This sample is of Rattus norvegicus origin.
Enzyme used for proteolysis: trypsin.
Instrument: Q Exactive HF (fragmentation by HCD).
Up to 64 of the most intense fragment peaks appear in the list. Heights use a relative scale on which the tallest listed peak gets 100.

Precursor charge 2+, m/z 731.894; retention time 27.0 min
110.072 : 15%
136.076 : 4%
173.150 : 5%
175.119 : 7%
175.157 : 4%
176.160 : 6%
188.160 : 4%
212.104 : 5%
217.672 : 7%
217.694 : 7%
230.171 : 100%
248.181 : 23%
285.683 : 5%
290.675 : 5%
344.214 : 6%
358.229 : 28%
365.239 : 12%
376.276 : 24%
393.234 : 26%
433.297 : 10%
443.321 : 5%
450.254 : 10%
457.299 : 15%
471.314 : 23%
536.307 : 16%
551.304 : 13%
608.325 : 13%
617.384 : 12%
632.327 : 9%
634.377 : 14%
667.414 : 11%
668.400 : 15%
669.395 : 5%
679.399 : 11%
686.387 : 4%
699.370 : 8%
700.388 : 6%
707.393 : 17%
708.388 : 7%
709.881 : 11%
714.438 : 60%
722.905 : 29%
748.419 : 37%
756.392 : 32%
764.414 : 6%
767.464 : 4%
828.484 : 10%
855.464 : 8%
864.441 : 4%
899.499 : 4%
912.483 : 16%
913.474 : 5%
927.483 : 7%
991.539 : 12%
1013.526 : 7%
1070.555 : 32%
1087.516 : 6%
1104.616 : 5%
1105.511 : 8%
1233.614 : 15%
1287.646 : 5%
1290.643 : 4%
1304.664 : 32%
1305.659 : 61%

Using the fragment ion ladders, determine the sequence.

A neutral mass of 1461.773 Da follows from the precursor at m/z 731.894 with charge 2+.

Starting from water plus a proton (19.018), the y series reads from the C-terminus:
y1 376.276: +357.258 = K(+229.16)
y2 536.307: +160.031 = C(+57.02)
y3 699.370: +163.063 = Y
y4 756.392: +57.022 = G
y5 855.464: +99.072 = V
y6 912.483: +57.019 = G
y7 1013.526: +101.043 = T
y8 1070.555: +57.029 = G
Gap between the last y ion and the whole peptide (MH+): 392.23 = Y with the terminal +229.16

b ladder, starting at 1.007 for a proton, read from the N-terminus:
b1 393.234: +392.227 = Y with the terminal +229.16
b2 450.254: +57.020 = G
b3 551.304: +101.050 = T
b4 608.325: +57.021 = G
b5 707.393: +99.068 = V
b6 764.414: +57.021 = G
b7 927.483: +163.069 = Y
b8 1087.516: +160.033 = C(+57.02)
MH+ minus water minus the last b ion: 357.25 = K(+229.16)

The match is (tmt)-YGTGVGYC(cam)K(tmt) (calculated mass 1461.769 Da).

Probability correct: 99%
Matched peaks: Imm-Y = 136.076; whole tag = 230.171; a1 = 365.239; y1 = 376.276; b1 = 393.234; b2 = 450.254; y2 = 536.307; b3 = 551.304; b4 = 608.325; a5 = 679.399; y3 = 699.370; b5 = 707.393; y4 = 756.392; b6 = 764.414; y5 = 855.464; y6 = 912.483; b7 = 927.483; y7 = 1013.526; y8 = 1070.555; b8 = 1087.516
Probable co-eluting peptide: (tmt)-QIYNPPSGK(tmt) (2+), giving y2 = 433.297; b2 = 471.314; y4 = 617.384; b3 = 634.377; y5 = 714.438; b4 = 748.419; y6 = 828.484; y7 = 991.539